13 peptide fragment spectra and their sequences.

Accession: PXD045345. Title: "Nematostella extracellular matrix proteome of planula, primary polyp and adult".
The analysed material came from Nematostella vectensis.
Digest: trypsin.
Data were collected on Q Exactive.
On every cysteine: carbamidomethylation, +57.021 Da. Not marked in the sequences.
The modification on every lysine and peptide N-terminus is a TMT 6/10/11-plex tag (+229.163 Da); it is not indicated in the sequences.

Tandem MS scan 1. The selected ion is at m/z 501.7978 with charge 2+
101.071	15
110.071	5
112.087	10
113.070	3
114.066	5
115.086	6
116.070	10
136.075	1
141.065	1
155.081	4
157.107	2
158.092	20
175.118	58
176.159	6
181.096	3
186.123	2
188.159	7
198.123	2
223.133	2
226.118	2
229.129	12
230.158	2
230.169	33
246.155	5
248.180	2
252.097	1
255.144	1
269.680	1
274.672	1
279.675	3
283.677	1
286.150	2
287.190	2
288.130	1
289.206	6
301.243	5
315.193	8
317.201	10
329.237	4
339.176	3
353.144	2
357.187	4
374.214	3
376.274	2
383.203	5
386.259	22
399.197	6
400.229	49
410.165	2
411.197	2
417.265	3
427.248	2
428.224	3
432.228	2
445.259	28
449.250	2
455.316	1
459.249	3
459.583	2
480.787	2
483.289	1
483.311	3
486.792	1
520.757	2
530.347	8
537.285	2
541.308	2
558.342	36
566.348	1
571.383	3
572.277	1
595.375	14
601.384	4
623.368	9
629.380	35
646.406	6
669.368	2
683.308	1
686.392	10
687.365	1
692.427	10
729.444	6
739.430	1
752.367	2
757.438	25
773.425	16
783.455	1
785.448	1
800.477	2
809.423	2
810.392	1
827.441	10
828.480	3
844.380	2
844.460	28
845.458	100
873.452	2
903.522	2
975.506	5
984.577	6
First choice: SQLAQAR
Est. probability: 98%
PTMs: only the fixed ones | Theoretical neutral mass: 1001.5821 Da | Error: -1.0 ppm | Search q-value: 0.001 | Protein: Sorting nexin-16 (NEMVEDRAFT_v1g239374, A7RMI1)
Fragment matches:
y1: 175.118
b3: 558.342
b4: 629.380
tag ion: 230.169
b2: 445.259
b5: 757.438
y1-NH3: 158.092
Imm-Q: 101.071
y2-NH3: 229.129
b1: 317.201
Imm-R-NH3: 112.087
y6: 686.392
a3: 530.347
a1: 289.206
a5: 729.444
y2: 246.155
a4: 601.384
y3-NH3: 357.187
b6: 828.480
y3: 374.214
a2: 417.265
y4-NH3: 428.224
y6-NH3: 669.368
y1-H2O: 157.107
b2-H2O: 427.248
a6: 800.477
b5-H2O: 739.430

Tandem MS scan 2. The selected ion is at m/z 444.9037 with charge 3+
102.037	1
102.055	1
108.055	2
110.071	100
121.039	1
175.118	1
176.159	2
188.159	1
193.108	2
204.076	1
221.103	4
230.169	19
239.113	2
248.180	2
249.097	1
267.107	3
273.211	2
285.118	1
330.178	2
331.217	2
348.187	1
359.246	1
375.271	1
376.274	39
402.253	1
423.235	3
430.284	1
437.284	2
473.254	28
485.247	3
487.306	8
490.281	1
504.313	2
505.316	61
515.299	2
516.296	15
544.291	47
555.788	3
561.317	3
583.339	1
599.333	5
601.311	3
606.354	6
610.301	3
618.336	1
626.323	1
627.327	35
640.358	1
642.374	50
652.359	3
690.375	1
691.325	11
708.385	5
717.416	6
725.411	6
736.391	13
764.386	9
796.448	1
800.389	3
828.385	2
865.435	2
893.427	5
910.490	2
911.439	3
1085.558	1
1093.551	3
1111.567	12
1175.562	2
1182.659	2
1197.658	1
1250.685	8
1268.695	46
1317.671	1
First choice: ENAM[Oxidation]HEK
Est. probability: 98%
PTMs: oxidation on M4 | Theoretical neutral mass: 1331.6909 Da | Error: -1.2 ppm | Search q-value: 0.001 | Protein: FERM domain-containing protein (NEMVEDRAFT_v1g247943, A7SXF9)
Fragment matches:
Imm-H: 110.071
y2: 505.316
y3: 642.374
b3: 544.291
y1: 376.274
b4-CH4SO: 627.327
b2: 473.254
tag ion: 230.169
a3: 516.296
b4: 691.325
b5-CH4SO: 764.386
y2-H2O: 487.306
y4-CH4SO: 725.411
b6-CH4SO: 893.427
int HE: 267.107
a5: 800.389
int HE-CO: 239.113
y6-CH4SO: 910.490
b5: 828.385
a1: 331.217
Imm-E: 102.055
int HE-H2O: 249.097
y5-CH4SO: 796.448
y1-NH3: 359.246

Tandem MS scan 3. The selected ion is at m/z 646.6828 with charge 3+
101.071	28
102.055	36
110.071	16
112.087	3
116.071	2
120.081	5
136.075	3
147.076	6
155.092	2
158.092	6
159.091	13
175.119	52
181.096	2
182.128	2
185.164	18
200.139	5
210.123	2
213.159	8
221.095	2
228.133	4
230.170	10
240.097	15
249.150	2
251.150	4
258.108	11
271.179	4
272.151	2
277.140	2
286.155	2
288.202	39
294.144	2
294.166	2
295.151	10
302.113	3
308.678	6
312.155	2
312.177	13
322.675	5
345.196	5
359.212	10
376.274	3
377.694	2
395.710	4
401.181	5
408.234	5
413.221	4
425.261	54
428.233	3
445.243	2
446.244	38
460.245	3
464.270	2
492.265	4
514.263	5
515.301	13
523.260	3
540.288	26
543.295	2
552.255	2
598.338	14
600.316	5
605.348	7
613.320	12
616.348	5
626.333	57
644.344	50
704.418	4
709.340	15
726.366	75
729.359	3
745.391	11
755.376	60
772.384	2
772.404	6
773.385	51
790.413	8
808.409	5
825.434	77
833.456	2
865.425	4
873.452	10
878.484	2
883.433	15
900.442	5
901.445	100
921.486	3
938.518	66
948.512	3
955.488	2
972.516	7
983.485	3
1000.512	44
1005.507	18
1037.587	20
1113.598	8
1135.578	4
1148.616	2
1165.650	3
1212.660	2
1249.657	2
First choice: ESPTEQVIVWDIHR
Est. probability: 99%
PTMs: only the fixed ones | Theoretical neutral mass: 1937.0210 Da | Error: +2.9 ppm | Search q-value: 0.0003 | Protein: Rab GTPase-activating protein 1 (NEMVEDRAFT_v1g192360, A7SQA7)
Fragment matches:
b6: 901.445
y6: 825.434
y5: 726.366
y7: 938.518
b5-H2O: 755.376
b4-H2O: 626.333
y3: 425.261
y1: 175.119
b5: 773.385
b4: 644.344
b7: 1000.512
b2: 446.244
Imm-E: 102.055
Imm-Q: 101.071
y4: 540.288
y8: 1037.587
int VI-CO: 185.164
Imm-H: 110.071
int EQ-H2O: 240.097
y5-NH3: 709.340
b6-H2O: 883.433
a3: 515.301
Imm-W: 159.091
y2: 312.177
a5: 745.391
int EQ: 258.108
y2-NH3: 295.151
b13-H2O 2+: 873.452
b1: 359.212
tag ion: 230.170
b8: 1113.598
int VI: 213.159
y13 2+: 790.413
a7: 972.516
y1-NH3: 158.092
int VWD: 401.181
int QV-CO: 200.139
y3-NH3: 408.234
int IVWD: 514.263
a4: 616.348
y6-NH3: 808.409
int IH: 251.150
y6 2+: 413.221
int QV: 228.133
y4-NH3: 523.260
y9: 1165.650
y7-NH3: 921.486
b7-NH3: 983.485
b2-H2O: 428.233
int WD: 302.113
Imm-R-NH3: 112.087
int WDIH: 552.255
y9-NH3: 1148.616
b3: 543.295
int VW: 286.155
y2-H2O: 294.166
b9: 1212.660

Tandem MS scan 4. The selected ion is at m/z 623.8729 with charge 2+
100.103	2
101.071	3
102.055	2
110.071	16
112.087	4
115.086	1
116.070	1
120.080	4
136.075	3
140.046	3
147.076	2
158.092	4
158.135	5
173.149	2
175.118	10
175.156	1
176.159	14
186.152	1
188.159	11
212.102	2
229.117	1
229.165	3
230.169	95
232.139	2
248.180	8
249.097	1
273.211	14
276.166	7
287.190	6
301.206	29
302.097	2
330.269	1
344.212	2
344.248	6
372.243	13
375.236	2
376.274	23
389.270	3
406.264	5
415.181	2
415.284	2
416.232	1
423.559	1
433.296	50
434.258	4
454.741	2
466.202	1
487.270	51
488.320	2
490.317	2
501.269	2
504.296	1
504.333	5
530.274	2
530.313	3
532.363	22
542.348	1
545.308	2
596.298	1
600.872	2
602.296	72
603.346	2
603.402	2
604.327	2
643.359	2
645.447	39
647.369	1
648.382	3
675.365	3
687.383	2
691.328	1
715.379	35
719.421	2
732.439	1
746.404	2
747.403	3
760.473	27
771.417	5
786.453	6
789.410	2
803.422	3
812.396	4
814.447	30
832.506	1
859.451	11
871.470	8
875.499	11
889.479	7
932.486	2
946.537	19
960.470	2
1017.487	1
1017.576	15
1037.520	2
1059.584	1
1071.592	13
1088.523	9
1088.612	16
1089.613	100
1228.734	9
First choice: AADDLVGK
Est. probability: 99%
PTMs: only the fixed ones | Theoretical neutral mass: 1245.7334 Da | Error: -1.8 ppm | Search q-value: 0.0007 | Protein: Uncharacterized protein (NEMVEDRAFT_v1g245328, A7SHL9)
Fragment matches:
tag ion: 230.169
b4: 602.296
b3: 487.270
y2: 433.296
y4: 645.447
b5: 715.379
b6: 814.447
b1: 301.206
y5: 760.473
y1: 376.274
y3: 532.363
y7: 946.537
a1: 273.211
b2: 372.243
y6: 875.499
b7: 871.470
a6: 786.453
a2: 344.248
a5: 687.383
y2-H2O: 415.284
int ADD: 302.097
int ADDL: 415.181
int DL: 229.117

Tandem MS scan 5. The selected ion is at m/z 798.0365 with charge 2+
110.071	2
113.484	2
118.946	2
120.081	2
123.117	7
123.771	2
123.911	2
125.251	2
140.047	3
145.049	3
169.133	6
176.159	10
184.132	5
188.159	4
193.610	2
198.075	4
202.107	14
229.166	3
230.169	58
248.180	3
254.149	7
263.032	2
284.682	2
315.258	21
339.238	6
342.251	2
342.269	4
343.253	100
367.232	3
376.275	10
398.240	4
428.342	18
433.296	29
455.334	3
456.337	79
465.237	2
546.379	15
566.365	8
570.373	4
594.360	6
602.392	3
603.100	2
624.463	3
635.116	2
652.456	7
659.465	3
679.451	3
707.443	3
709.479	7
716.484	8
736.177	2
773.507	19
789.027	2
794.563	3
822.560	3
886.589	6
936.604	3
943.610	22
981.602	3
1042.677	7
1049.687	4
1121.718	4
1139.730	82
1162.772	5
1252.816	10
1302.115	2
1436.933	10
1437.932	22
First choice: LIPVGLGGLIGK
Est. probability: 99%
PTMs: only the fixed ones | Theoretical neutral mass: 1594.0587 Da | Error: -0.2 ppm | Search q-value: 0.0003 | Protein: VWFA domain-containing protein (NEMVEDRAFT_v1g207953, A7S7E3)
Fragment matches:
b1: 343.253
y10: 1139.730
b2: 456.337
tag ion: 230.169
y2: 433.296
y8: 943.610
a1: 315.258
y6: 773.507
a2: 428.342
y3: 546.379
y1: 376.275
y11: 1252.816
y5: 716.484
b5: 709.479
b4: 652.456
y9: 1042.677
int PVG: 254.149
y7: 886.589
b10: 1162.772
b9: 1049.687
y10 2+: 570.373
b8: 936.604
a4: 624.463
int IPVG: 367.232
b6: 822.560
y4: 659.465
a6: 794.563
prec-H2O 2+: 789.027

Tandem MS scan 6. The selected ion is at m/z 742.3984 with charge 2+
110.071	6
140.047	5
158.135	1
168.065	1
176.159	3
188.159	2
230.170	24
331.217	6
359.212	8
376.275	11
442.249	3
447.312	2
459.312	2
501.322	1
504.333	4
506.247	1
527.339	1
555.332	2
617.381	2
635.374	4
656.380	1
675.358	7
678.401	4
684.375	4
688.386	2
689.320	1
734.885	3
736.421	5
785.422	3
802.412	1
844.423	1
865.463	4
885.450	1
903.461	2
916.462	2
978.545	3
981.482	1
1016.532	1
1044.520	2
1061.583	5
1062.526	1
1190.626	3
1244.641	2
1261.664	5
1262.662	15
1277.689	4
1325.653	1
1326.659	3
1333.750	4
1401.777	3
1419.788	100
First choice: EM[Oxidation]LETMQK
Est. probability: 99%
PTMs: oxidation on M2 | Theoretical neutral mass: 1482.7828 Da | Error: -0.4 ppm | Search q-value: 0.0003 | Protein: Laminin subunit gamma-1 (NEMVEDRAFT_v1g119462, A7SIF3)
Fragment matches:
tag ion: 230.170
y1: 376.275
b1: 359.212
a1: 331.217
y4: 736.421
y7-CH4SO: 1061.583
b4-CH4SO: 684.375
y2: 504.333
y5: 865.463
y3: 635.374
b2-CH4SO: 442.249
b5-CH4SO: 785.422
y6: 978.545
b6-CH4SO: 916.462
b7-CH4SO: 1044.520
b3-CH4SO: 555.332
b2: 506.247

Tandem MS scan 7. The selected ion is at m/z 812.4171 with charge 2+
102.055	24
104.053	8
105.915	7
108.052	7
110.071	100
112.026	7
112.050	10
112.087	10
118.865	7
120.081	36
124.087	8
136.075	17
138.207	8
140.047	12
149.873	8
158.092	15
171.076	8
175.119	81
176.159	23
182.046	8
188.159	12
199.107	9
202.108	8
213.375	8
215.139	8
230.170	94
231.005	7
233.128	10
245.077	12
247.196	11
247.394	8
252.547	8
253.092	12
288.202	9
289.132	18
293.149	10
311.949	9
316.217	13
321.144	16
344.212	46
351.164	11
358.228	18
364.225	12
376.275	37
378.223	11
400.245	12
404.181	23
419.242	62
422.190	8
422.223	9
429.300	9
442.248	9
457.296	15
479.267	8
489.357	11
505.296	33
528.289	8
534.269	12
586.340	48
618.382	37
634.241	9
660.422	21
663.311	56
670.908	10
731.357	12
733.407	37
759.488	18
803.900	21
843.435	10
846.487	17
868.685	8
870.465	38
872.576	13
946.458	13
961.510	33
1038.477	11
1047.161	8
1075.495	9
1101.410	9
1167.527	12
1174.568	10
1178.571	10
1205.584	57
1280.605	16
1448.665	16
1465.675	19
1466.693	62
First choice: NIEFIDEDIMR
Est. probability: 99%
PTMs: only the fixed ones | Theoretical neutral mass: 1622.8177 Da | Error: +1.2 ppm | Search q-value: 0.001
Fragment matches:
tag ion: 230.170
y1: 175.119
y3: 419.242
b8: 1205.584
y5: 663.311
b3: 586.340
b1: 344.212
b4: 733.407
Imm-F: 120.081
b6: 961.510
Imm-E: 102.055
prec-NH3 2+: 803.900
y2-NH3: 289.132
b5: 846.487
y10: 1280.605
b2: 457.296
y1-NH3: 158.092
a1: 316.217
y9: 1167.527
y4: 534.269
Imm-R-NH3: 112.087
a2: 429.300
Imm-M: 104.053

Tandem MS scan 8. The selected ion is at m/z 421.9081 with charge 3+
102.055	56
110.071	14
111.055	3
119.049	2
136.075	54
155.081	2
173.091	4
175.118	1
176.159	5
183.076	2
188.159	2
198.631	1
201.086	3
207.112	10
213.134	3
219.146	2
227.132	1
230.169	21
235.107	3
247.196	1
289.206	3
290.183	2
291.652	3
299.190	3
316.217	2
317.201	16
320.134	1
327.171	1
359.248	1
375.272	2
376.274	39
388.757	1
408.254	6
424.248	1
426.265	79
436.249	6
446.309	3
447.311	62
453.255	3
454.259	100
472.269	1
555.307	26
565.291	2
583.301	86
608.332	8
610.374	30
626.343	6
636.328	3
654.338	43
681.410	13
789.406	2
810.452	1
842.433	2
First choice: SHEAYAK
Est. probability: 99%
PTMs: only the fixed ones | Theoretical neutral mass: 1262.7025 Da | Error: -0.0 ppm | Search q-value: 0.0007 | Protein: Sarcosine dehydrogenase, mitochondrial (NEMVEDRAFT_v1g174872, A7SVT6)
Fragment matches:
b2: 454.259
b3: 583.301
a2: 426.265
y2: 447.311
Imm-E: 102.055
Imm-Y: 136.075
b4: 654.338
y1: 376.274
y3: 610.374
a3: 555.307
tag ion: 230.169
b1: 317.201
Imm-H: 110.071
y4: 681.410
int AY-CO: 207.112
a4: 626.343
b2-H2O: 436.249
int EA-CO: 173.091
b4-H2O: 636.328
int EA: 201.086
int AY: 235.107
a1: 289.206
int EA-H2O: 183.076
b3-H2O: 565.291
y5: 810.452
y1-NH3: 359.248

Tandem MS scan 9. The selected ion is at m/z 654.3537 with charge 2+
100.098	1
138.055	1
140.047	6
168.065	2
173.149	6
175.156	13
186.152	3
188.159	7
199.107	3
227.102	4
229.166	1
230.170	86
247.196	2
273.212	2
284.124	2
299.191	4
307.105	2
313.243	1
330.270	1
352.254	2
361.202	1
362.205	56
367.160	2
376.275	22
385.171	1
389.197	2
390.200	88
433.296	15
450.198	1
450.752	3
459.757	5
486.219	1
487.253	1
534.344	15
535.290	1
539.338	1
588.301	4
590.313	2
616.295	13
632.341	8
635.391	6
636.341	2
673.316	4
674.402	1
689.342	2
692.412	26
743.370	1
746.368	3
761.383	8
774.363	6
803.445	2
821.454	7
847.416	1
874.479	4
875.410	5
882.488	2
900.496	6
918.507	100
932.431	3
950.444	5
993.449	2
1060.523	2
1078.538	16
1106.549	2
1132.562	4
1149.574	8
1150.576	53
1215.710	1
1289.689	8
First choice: CPEGTTGK
Est. probability: 99%
PTMs: only the fixed ones | Theoretical neutral mass: 1306.6957 Da | Error: -2.2 ppm | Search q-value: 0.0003 | Protein: EGF-like domain-containing protein (NEMVEDRAFT_v1g173414, A7SR73)
Fragment matches:
y7: 918.507
b1: 390.200
tag ion: 230.170
a1: 362.205
y5: 692.412
y1: 376.275
y2: 433.296
y3: 534.344
b3: 616.295
y6: 821.454
y4: 635.391
y7-H2O: 900.496
b5: 774.363
y7 2+: 459.757
b6: 875.410
a3: 588.301
int PE: 227.102
b4: 673.316
a5: 746.368
int PE-CO: 199.107
b7: 932.431
y7-H2O 2+: 450.752
y6-H2O: 803.445
int PEG: 284.124
int PEGT: 385.171
y5-H2O: 674.402
b2: 487.253
a6: 847.416
int PEGTT: 486.219

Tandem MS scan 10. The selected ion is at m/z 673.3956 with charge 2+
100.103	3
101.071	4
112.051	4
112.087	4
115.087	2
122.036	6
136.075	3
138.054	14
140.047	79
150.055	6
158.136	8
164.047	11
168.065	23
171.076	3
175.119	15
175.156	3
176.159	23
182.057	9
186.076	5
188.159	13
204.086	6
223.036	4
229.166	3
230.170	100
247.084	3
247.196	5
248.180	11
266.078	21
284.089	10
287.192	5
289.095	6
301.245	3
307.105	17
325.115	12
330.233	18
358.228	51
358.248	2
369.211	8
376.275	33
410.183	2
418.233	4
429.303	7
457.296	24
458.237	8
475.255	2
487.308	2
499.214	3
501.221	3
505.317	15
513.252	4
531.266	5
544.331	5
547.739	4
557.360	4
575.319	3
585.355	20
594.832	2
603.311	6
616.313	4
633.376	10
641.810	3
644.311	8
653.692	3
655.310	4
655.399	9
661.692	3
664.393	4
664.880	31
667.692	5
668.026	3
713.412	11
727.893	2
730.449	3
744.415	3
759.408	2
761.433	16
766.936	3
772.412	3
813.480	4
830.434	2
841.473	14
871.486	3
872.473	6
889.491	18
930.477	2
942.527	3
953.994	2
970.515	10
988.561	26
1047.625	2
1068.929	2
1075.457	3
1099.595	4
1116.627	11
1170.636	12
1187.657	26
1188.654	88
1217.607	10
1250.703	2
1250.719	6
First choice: QVQQQEK
Est. probability: 99%
PTMs: only the fixed ones | Theoretical neutral mass: 1344.7767 Da | Error: -0.0 ppm | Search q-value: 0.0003 | Protein: Uncharacterized protein (NEMVEDRAFT_v1g244077, A7SB57)
Fragment matches:
tag ion: 230.170
b1: 358.228
y1: 376.275
prec-NH3 2+: 664.880
y6: 988.561
b2: 457.296
b3: 585.355
a1: 330.233
y5: 889.491
y4: 761.433
y2: 505.317
b5: 841.473
b4: 713.412
y3: 633.376
b6: 970.515
a2: 429.303
y5-NH3: 872.473
prec-H2O 2+: 664.393
a3: 557.360
Imm-Q: 101.071
a5: 813.480
y5-H2O: 871.486
y2-H2O: 487.308

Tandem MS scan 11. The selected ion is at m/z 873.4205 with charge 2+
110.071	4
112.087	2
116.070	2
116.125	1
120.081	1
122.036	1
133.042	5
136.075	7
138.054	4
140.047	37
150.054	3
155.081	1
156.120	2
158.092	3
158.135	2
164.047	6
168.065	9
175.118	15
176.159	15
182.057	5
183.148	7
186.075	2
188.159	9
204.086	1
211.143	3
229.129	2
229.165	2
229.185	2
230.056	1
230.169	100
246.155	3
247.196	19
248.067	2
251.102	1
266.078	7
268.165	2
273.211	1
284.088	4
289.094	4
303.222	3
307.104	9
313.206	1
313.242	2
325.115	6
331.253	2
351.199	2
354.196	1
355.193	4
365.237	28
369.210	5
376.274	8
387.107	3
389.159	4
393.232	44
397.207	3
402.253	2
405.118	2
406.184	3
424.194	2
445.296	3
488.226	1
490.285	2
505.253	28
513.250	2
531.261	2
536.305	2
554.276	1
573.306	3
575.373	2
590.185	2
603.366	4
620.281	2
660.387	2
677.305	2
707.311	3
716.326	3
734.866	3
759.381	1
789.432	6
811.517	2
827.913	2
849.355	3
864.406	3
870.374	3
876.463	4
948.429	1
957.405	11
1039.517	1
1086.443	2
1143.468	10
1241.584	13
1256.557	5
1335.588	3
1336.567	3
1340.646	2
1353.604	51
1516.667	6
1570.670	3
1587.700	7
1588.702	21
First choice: YPLGESYSDVCAR
Est. probability: 99%
PTMs: only the fixed ones | Theoretical neutral mass: 1744.8293 Da | Error: -1.6 ppm | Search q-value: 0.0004 | Protein: 6-phosphofructo-2-kinase domain-containing protein (NEMVEDRAFT_v1g172607, A7SNT5)
Fragment matches:
tag ion: 230.169
y12: 1353.604
b1: 393.232
y4: 505.253
a1: 365.237
y1: 175.118
b9: 1241.584
y8: 957.405
y10: 1143.468
int PL-CO: 183.148
Imm-Y: 136.075
b5: 789.432
Imm-C(cam): 133.042
y11: 1256.557
b3: 603.366
y3-NH3: 389.159
b6: 876.463
int PLGE: 397.207
y3: 406.184
y7: 870.374
y12-H2O: 1335.588
y1-NH3: 158.092
y12-NH3: 1336.567
int PL: 211.143
y2: 246.155
y6: 707.311
prec-H2O 2+: 864.406
b2: 490.285
y2-NH3: 229.129
b10: 1340.646
Imm-R-NH3: 112.087
y9: 1086.443
y12 2+: 677.305
y5: 620.281
b4: 660.387
a3: 575.373
int PLG: 268.165
y4-NH3: 488.226
int SY: 251.102
b7: 1039.517

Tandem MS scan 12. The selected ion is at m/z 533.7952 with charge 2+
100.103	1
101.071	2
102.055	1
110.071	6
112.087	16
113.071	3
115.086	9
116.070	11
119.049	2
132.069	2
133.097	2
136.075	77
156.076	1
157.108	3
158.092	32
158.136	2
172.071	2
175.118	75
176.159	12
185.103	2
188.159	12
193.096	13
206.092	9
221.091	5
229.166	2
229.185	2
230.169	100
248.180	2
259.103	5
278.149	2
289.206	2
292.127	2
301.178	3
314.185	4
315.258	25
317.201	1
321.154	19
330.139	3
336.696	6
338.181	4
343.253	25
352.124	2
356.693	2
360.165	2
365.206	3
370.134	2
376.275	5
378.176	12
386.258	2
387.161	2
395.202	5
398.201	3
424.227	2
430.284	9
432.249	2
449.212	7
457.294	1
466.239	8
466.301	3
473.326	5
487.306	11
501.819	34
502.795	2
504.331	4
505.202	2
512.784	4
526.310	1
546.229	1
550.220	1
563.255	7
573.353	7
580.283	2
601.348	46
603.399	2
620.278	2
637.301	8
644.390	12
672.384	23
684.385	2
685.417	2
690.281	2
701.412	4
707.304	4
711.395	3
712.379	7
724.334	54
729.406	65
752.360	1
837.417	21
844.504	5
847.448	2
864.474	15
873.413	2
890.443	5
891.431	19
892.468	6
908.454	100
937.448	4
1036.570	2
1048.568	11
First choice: ISGNAGYR
Est. probability: 99%
PTMs: only the fixed ones | Theoretical neutral mass: 1065.5770 Da | Error: -1.1 ppm | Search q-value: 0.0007 | Protein: UMOD/GP2/OIT3-like D8C domain-containing protein (NEMVEDRAFT_v1g203158, A7RWF8)
Fragment matches:
tag ion: 230.169
Imm-Y: 136.075
y1: 175.118
b6: 729.406
y7: 724.334
b4: 601.348
y1-NH3: 158.092
a1: 315.258
b1: 343.253
b5: 672.384
y2-NH3: 321.154
Imm-R-NH3: 112.087
a7: 864.474
int GY-CO: 193.096
y3-NH3: 378.176
a5: 644.390
b3: 487.306
b2: 430.284
y6: 637.301
y4: 466.239
a4: 573.353
y5-NH3: 563.255
b6-NH3: 712.379
y4-NH3: 449.212
b7: 892.468
int GY: 221.091
int SGN: 259.103
y3: 395.202
y7-NH3: 707.304
y2: 338.181
a6: 701.412
int SGNA: 330.139
b6-H2O: 711.395
y1-H2O: 157.108
int GN: 172.071
y6-NH3: 620.278
y5: 580.283
int AGY: 292.127

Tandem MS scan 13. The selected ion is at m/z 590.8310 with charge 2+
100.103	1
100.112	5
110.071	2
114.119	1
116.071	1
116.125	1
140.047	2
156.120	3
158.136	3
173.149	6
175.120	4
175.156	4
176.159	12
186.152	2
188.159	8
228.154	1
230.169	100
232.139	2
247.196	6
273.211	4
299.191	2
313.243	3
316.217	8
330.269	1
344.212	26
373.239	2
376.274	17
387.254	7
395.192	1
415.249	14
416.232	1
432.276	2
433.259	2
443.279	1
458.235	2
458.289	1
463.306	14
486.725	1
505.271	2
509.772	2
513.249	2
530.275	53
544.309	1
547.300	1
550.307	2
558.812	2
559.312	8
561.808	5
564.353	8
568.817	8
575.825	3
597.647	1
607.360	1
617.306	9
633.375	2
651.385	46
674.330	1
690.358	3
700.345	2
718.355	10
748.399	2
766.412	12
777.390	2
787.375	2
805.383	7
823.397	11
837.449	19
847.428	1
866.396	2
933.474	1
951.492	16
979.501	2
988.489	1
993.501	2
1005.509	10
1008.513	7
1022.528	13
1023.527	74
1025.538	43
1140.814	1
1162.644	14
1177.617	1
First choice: NADSTSK
Est. probability: 99%
PTMs: only the fixed ones | Theoretical neutral mass: 1179.6501 Da | Error: -2.3 ppm | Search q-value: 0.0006
Fragment matches:
tag ion: 230.169
b3: 530.275
y4: 651.385
b1: 344.212
y6: 837.449
y1: 376.274
y2: 463.306
b2: 415.249
y5: 766.412
b5: 718.355
b4: 617.306
a1: 316.217
y3: 564.353
a2: 387.254
b6: 805.383
a5: 690.358
y5-H2O: 748.399
b3-NH3: 513.249
b5-H2O: 700.345
a6: 777.390
b6-H2O: 787.375
y4-H2O: 633.375